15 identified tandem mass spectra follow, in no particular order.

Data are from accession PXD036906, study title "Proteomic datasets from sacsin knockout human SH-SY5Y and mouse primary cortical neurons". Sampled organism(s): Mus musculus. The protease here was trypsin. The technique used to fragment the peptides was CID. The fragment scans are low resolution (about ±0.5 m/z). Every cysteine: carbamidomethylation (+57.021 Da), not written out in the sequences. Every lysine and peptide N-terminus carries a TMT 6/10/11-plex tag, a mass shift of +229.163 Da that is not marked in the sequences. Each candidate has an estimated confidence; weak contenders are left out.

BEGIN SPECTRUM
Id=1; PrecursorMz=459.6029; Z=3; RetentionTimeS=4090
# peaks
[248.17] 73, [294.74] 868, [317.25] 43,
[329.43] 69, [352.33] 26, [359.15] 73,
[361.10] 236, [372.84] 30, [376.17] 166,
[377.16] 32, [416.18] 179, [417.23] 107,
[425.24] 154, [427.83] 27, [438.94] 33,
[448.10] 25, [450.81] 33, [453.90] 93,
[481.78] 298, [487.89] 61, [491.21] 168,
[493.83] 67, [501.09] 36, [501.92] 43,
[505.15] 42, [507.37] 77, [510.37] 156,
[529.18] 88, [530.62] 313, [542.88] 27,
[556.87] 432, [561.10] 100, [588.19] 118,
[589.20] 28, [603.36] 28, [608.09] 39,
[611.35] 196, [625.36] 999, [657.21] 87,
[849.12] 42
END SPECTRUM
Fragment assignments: 317.25 [y3^2], 361.10 [y4^2], 372.84 [b4^2], 376.17 [y1], 377.16 [y1 isotope], 427.83 [b5-H2O^2], 453.90 [precursor-H2O^3], 510.37 [y6^2], 657.21 [b3]
Candidate sequences:
  QWLSQEK | almost certain
Precursor error: +0.2 ppm
Explained intensity: 15%
Neutral mass: 1375.787 Da
Stretches of unproven order: W2-L3, Q5-E6

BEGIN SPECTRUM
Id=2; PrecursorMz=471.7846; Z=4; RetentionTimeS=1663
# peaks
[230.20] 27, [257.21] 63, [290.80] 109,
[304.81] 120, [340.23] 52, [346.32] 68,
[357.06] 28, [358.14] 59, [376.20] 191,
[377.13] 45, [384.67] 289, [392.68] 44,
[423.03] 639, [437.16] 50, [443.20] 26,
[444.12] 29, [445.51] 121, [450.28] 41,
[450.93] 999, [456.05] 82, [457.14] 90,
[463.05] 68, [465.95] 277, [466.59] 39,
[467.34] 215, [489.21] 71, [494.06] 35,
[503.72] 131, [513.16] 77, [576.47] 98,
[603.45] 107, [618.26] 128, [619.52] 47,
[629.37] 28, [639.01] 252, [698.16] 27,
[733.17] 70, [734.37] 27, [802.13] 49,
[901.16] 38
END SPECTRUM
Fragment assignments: 304.81 [b3^2], 376.20 [y1], 377.13 [y1 isotope], 384.67 [b6^3], 423.03 [b7^3], 443.20 [a2], 465.95 [b8^3 or y8-H2O^3], 467.34 [precursor-H2O^4], 489.21 [y2], 503.72 [b9^3 or y9-H2O^3], 576.47 [b6^2], 603.45 [y6^2], 618.26 [y3], 639.01 [y7^2], 733.17 [y4]
Candidate sequences:
  QIHAKDDEIK | almost certain
Precursor error: +0.4 ppm
Explained intensity: 54%
Neutral mass: 1883.109 Da
Stretches of unproven order: Q1-H3, K5-D6

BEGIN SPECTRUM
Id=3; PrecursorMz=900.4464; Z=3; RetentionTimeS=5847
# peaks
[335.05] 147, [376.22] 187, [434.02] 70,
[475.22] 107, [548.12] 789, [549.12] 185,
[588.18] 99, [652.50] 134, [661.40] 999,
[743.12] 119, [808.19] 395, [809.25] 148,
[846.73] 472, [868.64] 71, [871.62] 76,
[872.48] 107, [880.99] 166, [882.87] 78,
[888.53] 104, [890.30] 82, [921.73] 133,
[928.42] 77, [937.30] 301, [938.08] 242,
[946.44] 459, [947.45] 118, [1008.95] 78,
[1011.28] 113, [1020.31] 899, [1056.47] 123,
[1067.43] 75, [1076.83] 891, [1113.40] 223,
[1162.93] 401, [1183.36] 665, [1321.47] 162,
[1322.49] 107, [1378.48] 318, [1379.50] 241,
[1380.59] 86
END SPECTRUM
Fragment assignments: 335.05 [y2], 434.02 [y3], 548.12 [y4], 549.12 [y4 isotope], 652.50 [y11-H2O^2], 661.40 [y11^2 or y5], 808.19 [y6], 809.25 [y6 isotope], 846.73 [b14^2], 880.99 [b15-H2O^2], 890.30 [b15^2], 928.42 [b7-H2O], 937.30 [b16-H2O^2], 946.44 [b7 or b16^2], 1020.31 [b17^2], 1056.47 [y18-NH3^2 or y18-H2O^2], 1067.43 [b18-H2O^2], 1076.83 [b18^2], 1113.40 [y20-NH3^2 or y20-H2O^2], 1183.36 [b20^2], 1321.47 [y11], 1322.49 [y11 isotope], 1378.48 [b11], 1379.50 [b11 isotope]
Candidate sequences:
  LNGGYLVDDSDPDTSLFINVCR | highly likely
Precursor error: +2.3 ppm
Explained intensity: 79%
Neutral mass: 2698.317 Da
Stretches of unproven order: L1-D11, P12-T14, C21-R22

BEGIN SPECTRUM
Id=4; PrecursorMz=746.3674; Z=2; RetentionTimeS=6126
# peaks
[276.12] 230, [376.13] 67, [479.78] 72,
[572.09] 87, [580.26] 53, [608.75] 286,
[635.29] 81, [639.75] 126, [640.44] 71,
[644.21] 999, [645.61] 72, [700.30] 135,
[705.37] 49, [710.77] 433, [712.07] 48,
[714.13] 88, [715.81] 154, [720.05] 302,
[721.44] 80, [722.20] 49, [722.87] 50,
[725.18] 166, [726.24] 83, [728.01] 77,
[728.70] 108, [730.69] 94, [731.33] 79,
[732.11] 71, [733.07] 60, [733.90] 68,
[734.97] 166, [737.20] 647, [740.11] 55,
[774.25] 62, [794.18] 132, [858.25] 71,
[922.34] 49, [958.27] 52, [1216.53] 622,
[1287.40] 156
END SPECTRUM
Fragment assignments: 276.12 [y2], 572.09 [b4], 725.18 [b7-H2O], 726.24 [b7-H2O isotope], 731.33 [y7-H2O], 737.20 [precursor-H2O^2], 858.25 [b8], 1216.53 [b12], 1287.40 [b13]
Candidate sequences:
  LTGAGGGDSDGVAW | highly likely
Precursor error: -0.1 ppm
Explained intensity: 34%
Neutral mass: 1490.720 Da
Stretches of unproven order: L1-A4, G5-D8, S9-V12

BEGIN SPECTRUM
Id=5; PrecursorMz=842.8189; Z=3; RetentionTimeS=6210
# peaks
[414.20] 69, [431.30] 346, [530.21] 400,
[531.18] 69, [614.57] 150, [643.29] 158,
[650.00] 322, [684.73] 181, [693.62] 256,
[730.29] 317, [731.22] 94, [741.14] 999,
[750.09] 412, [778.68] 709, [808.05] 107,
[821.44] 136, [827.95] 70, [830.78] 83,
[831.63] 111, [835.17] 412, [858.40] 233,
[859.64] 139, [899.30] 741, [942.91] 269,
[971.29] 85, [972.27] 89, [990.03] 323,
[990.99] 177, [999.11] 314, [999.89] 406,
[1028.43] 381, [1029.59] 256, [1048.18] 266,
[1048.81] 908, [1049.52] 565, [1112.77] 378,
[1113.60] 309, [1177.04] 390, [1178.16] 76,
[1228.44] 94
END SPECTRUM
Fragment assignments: 414.20 [y3-NH3], 431.30 [y3], 530.21 [y4], 531.18 [y4 isotope], 614.57 [b9^2 or y11^2], 643.29 [y5], 650.00 [b10^2], 693.62 [b11^2], 730.29 [y6], 731.22 [y6 isotope], 741.14 [b5 or b12-H2O^2], 750.09 [b12^2], 778.68 [b13^2], 827.95 [y15-H2O^2], 835.17 [b14^2], 858.40 [y7], 899.30 [b15^2], 942.91 [b16^2], 971.29 [y8], 990.03 [b17-H2O^2], 999.11 [b17^2], 1028.43 [y9], 1029.59 [y9 isotope], 1048.81 [b18^2], 1112.77 [b19^2], 1177.04 [b20^2], 1228.44 [y11]
Candidate sequences:
  AVHFGLPYLASLGIQSLVQQR | almost certain
Precursor error: +1.1 ppm
Explained intensity: 78%
Neutral mass: 2525.435 Da
Stretches of unproven order: A1-A10

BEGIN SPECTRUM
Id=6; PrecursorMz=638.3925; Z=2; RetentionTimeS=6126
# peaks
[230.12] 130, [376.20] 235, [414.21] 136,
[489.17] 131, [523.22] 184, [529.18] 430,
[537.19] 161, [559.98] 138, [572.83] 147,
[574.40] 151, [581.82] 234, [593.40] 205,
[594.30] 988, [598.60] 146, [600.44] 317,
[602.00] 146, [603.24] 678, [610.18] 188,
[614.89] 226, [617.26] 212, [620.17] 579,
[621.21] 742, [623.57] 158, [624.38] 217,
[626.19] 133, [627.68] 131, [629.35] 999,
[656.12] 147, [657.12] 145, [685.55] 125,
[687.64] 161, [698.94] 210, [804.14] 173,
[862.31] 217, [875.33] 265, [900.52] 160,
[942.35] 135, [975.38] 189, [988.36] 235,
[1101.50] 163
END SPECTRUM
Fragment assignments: 414.21 [b2], 629.35 [precursor-H2O^2], 862.31 [y7], 875.33 [b6], 975.38 [y8], 988.36 [b7], 1101.50 [b8]
Candidate sequences:
  ALGWFALLR | almost certain
Precursor error: +0.2 ppm
Explained intensity: 21%
Neutral mass: 1274.770 Da
Stretches of unproven order: G3-A6

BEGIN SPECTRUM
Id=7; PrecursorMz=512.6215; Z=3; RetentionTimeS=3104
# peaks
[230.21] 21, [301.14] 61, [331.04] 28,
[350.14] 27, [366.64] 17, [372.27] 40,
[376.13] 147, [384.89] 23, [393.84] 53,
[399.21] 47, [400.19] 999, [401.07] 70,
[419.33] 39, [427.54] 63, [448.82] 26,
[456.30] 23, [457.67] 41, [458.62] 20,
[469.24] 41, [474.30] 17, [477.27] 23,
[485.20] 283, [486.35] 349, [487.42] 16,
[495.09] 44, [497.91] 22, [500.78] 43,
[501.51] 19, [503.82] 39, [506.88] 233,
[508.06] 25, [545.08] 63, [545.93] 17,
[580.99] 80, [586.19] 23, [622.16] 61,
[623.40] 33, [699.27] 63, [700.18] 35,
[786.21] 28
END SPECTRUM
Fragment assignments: 350.14 [b4^2], 376.13 [y1], 457.67 [b6^2], 586.19 [b3], 622.16 [y3], 699.27 [b4], 700.18 [b4 isotope], 786.21 [b5]
Candidate sequences:
  NLELSQDMK | highly likely
Precursor error: -0.3 ppm
Explained intensity: 13%
Neutral mass: 1534.843 Da
Stretches of unproven order: N1-E3, D7-M8

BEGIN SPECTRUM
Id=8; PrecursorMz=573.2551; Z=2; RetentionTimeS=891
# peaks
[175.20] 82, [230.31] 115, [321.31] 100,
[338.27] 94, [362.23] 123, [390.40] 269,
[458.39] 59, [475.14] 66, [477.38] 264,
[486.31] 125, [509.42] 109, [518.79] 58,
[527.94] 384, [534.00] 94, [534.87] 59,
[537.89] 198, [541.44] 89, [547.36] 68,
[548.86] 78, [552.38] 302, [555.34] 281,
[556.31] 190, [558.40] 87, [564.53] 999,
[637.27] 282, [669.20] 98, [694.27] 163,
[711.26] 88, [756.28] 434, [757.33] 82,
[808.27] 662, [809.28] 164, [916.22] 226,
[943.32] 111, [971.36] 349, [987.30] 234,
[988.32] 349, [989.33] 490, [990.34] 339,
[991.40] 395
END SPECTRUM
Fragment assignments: 175.20 [y1], 338.27 [y2], 362.23 [a1], 564.53 [precursor-H2O^2], 637.27 [b3], 669.20 [y5], 694.27 [b4], 756.28 [y6], 757.33 [y6 isotope], 808.27 [b5], 809.28 [b5 isotope], 971.36 [b6]
Candidate sequences:
  CSCGNYR | almost certain
Precursor error: -0.0 ppm
Explained intensity: 40%
Neutral mass: 1144.496 Da
Stretches of unproven order: none

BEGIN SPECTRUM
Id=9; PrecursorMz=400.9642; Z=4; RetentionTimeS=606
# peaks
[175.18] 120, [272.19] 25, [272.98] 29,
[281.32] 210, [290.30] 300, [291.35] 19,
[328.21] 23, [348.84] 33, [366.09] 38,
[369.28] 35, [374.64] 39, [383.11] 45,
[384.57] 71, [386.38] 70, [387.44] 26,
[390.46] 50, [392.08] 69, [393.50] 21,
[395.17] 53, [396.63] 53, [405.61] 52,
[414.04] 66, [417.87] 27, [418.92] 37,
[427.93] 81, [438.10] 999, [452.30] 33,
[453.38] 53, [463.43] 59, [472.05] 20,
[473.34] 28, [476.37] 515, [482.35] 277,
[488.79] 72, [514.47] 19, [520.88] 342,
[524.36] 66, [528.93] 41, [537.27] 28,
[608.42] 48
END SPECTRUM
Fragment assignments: 175.18 [y1], 281.32 [y4^2], 290.30 [y2], 386.38 [b1], 387.44 [b1 isotope], 417.87 [y7^2], 427.93 [b7^2], 438.10 [b11^3], 453.38 [y8^2], 476.37 [b12^3], 488.79 [y9^2], 520.88 [b9^2], 524.36 [y10^2]
Candidate sequences:
  RPAAAASADRDDR | almost certain
Precursor error: -0.2 ppm
Explained intensity: 69%
Neutral mass: 1599.828 Da
Stretches of unproven order: P2-A3, A8-D9, R10-D11

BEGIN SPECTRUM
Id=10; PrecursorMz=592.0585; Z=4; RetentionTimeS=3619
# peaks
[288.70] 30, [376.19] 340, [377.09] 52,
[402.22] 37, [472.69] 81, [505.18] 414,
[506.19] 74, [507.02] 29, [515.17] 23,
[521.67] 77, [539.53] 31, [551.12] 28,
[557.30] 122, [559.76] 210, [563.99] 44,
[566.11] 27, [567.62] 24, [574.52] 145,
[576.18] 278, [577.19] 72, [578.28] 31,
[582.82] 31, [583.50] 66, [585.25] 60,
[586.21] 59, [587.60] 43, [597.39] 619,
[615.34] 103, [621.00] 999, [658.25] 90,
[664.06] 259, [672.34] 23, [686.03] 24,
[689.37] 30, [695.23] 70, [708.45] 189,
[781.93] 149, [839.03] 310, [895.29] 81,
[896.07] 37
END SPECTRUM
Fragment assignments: 376.19 [y1], 377.09 [y1 isotope], 402.22 [y5^2], 505.18 [y2], 506.19 [y2 isotope], 557.30 [b3-H2O], 576.18 [y3], 577.19 [y3 isotope], 664.06 [b9-H2O^2 or b9-NH3^2], 672.34 [y4-NH3], 689.37 [y4], 695.23 [b4-NH3], 708.45 [b10^2], 781.93 [b11^2], 839.03 [b12^2], 895.29 [b13^2]
Candidate sequences:
  CNAHYNLQNAFNLAEK | almost certain
Precursor error: -0.1 ppm
Explained intensity: 46%
Neutral mass: 2364.205 Da
Stretches of unproven order: C1-A10

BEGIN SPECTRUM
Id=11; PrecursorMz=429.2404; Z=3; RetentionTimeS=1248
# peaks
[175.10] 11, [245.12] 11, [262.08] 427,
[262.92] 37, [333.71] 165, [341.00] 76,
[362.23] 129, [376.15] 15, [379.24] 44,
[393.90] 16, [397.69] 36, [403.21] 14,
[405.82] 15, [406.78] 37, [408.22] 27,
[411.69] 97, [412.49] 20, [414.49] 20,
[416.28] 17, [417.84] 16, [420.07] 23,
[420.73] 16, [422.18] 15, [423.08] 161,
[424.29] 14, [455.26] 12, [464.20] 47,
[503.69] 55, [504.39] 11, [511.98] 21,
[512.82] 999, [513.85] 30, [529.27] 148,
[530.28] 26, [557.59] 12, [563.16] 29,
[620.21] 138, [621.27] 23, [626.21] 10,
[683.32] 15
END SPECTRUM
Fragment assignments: 262.08 [y2], 333.71 [b4^2], 362.23 [b5^2], 379.24 [y7^2], 411.69 [b6^2], 423.08 [precursor-H2O^3], 464.20 [y4], 503.69 [b8-H2O^2], 512.82 [b8^2], 529.27 [b3], 530.28 [b3 isotope], 563.16 [y5], 620.21 [y6], 621.27 [y6 isotope]
Candidate sequences:
  SVLHGVSDSR | almost certain
Precursor error: +0.4 ppm
Explained intensity: 82%
Neutral mass: 1284.699 Da
Stretches of unproven order: S1-L3, S7-D8, S9-R10

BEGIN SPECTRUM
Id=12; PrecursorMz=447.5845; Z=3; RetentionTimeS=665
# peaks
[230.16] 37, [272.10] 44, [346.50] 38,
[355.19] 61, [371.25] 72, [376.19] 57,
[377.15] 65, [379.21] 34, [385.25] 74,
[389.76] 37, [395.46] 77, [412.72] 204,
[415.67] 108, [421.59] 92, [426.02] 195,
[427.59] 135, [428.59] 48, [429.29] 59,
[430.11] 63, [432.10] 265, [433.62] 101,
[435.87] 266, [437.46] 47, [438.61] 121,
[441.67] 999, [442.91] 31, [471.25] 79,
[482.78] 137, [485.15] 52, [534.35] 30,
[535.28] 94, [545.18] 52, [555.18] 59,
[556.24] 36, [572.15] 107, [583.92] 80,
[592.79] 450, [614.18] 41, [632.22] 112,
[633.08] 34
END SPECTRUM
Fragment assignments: 272.10 [y2], 355.19 [y6^2], 377.15 [b1], 385.25 [b5^2], 441.67 [precursor-H2O^3], 482.78 [y9^2], 485.15 [y4], 535.28 [b8^2], 545.18 [b3], 572.15 [y5], 632.22 [b4], 633.08 [b4 isotope]
Candidate sequences:
  FPASHSGRPR | almost certain
Precursor error: +0.3 ppm
Explained intensity: 39%
Neutral mass: 1339.732 Da
Stretches of unproven order: P2-A3, G7-R8, P9-R10

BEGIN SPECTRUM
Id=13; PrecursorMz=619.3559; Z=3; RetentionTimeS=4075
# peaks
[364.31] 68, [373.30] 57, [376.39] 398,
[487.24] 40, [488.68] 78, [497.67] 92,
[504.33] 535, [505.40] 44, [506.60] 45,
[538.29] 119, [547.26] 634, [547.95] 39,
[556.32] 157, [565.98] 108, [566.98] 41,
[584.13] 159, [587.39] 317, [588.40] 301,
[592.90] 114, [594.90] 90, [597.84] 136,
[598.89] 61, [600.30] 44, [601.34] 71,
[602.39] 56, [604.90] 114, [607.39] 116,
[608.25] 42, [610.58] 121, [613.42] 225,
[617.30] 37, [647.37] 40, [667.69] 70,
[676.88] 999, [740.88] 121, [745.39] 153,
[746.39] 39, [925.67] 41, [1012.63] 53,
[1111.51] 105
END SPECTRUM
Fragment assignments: 373.30 [y4^2], 376.39 [y1], 487.24 [y2-NH3], 497.67 [b7-H2O^2], 504.33 [y2], 505.40 [y2 isotope], 547.26 [b8-H2O^2], 556.32 [b8^2], 600.30 [y3-NH3], 613.42 [precursor-H2O^3], 617.30 [y3], 676.88 [b10^2], 740.88 [b11^2 or y11-H2O^2], 745.39 [y4], 746.39 [y4 isotope], 925.67 [b6], 1012.63 [b7], 1111.51 [b8]
Candidate sequences:
  QYTTTTSVQLQK | almost certain
Precursor error: +0.1 ppm
Explained intensity: 62%
Neutral mass: 1855.046 Da
Stretches of unproven order: Q1-T6

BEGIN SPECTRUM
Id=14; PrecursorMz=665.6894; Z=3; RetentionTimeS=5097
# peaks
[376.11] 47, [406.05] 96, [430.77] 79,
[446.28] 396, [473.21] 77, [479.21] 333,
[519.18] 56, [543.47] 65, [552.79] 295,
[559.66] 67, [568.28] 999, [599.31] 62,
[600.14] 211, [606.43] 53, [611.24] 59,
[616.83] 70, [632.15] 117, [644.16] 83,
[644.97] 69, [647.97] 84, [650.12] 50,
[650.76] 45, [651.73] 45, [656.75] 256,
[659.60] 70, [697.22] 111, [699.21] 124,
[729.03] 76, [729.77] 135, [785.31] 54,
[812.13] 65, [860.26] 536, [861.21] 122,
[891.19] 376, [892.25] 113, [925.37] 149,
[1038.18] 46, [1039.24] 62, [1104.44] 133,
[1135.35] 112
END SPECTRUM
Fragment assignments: 446.28 [y7^2], 479.21 [b7^2], 552.79 [b8^2], 568.28 [y9^2], 650.12 [y10^2], 659.60 [precursor-H2O^3], 697.22 [b5], 860.26 [b6], 861.21 [b6 isotope], 891.19 [y7], 892.25 [y7 isotope], 1038.18 [y8], 1104.44 [b8], 1135.35 [y9]
Candidate sequences:
  ILSPGYPFPYDNNLR | highly likely
Precursor error: -0.0 ppm
Explained intensity: 62%
Neutral mass: 1994.046 Da
Stretches of unproven order: I1-G5, P9-R15

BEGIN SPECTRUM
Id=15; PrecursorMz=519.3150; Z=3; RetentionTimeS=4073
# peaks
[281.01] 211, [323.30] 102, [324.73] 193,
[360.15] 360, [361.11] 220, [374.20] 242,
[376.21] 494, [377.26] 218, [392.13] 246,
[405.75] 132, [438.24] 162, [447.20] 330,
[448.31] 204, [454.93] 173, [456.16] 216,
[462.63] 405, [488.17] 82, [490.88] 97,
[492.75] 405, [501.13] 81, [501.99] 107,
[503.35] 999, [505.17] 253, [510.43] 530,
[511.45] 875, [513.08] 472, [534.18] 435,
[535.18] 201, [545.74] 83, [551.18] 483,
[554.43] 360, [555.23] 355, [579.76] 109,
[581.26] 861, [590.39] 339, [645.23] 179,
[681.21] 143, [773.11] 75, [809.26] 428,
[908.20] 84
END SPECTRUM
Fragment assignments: 324.73 [b4^2], 374.20 [b5^2], 438.24 [b6^2], 454.93 [y7^2], 503.35 [y8^2], 511.45 [b7^2], 534.18 [y4], 535.18 [y4 isotope], 551.18 [b3], 681.21 [y5], 809.26 [y6]
Candidate sequences:
  LAHPVQFVFLR | almost certain
Precursor error: -0.4 ppm
Explained intensity: 36%
Neutral mass: 1554.923 Da
Stretches of unproven order: L1-H3, V8-R11